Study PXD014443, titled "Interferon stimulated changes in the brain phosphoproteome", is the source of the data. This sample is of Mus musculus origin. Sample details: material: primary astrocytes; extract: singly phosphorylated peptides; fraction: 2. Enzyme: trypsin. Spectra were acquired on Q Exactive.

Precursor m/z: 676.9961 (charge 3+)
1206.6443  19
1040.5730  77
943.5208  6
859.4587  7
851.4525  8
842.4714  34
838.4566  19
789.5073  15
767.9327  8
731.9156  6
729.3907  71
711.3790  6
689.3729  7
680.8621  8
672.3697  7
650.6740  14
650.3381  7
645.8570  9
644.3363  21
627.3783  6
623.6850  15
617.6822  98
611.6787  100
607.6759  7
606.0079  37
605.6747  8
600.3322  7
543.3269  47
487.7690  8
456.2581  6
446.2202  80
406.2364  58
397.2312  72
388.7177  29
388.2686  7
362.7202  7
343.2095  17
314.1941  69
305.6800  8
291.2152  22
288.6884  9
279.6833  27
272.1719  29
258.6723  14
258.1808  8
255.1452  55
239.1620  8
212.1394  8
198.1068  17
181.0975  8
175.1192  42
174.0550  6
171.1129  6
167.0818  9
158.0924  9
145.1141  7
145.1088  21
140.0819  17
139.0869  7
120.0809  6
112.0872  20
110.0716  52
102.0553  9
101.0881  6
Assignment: [iTRAQ4plex]-RTRS[Phospho]PS[Phospho]PTLGESLAPR
Match probability: 99%
Mods: an iTRAQ 4-plex tag on the N-terminus, phosphorylation on S4 and phosphorylation on S6
Mass error: -0.6 ppm
Share of listed intensity explained: 47%
Protein's organism: Mus musculus
Order not fixed by the main ion series: R1-R3, S4-S6, S12-L13
Fragment matches:
- imm(E), 102.0553
- imm(R-NH3), 112.0872
- cleaved tag, 145.1088
- y1-NH3, 158.0924
- LG internal, 171.1129
- y1, 175.1192
- y2-NH3, 255.1452
- y2, 272.1719
- b3++, 279.6833
- b4-H3PO4++, 314.1941
- y3, 343.2095
- b5-H3PO4++, 362.7202
- b6-H3PO4++, 446.2202
- y5, 543.3269
- b4-H3PO4, 627.3783
- parent-H3PO4+++, 644.3363
- y6, 672.3697
- y7-H2O, 711.3790
- y7, 729.3907
- y8, 842.4714
- y9, 943.5208
- y10, 1040.5730
- y12-H3PO4, 1206.6443